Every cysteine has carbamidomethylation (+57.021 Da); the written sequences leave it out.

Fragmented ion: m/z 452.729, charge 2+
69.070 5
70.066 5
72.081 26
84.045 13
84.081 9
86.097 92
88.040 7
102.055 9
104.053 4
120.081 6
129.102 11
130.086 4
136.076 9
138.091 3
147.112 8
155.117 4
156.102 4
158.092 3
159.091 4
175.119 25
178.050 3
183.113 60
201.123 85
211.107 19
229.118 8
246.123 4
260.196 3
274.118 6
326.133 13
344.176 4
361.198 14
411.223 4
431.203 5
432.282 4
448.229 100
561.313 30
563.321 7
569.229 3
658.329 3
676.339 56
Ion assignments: y1 (175.119); y2 (361.198); y3 (448.229); y4 (561.313); y5 (676.339); b2 (229.118); y1-NH3 (158.092); y3-NH3 (431.203); y5-H2O (658.329); b2-H2O (211.107); b3-H2O (326.133); a1 (102.055); a2 (201.123); internal-SW-CO (246.123); internal-SW (274.118); imm. V (72.081); imm. E-H2O (84.045); imm. L/I (86.097); imm. D (88.040); imm. W (159.091)
Sequence: EVDISWR
Probability correct: 99%
Molecular formula: C40H61N11O13
Share of listed intensity explained: 77%
Cleavages seen: 5 of 6
Protein match: Peptidoglycan hydrolase (PBR_2078, D8DY42)

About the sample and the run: Material from Segatella baroniae B14 was analysed. The sample: strain: B14; material: cells; medium: M2-B. Digestion protease: trypsin. How were the spectra acquired? On Q Exactive HF, using HCD.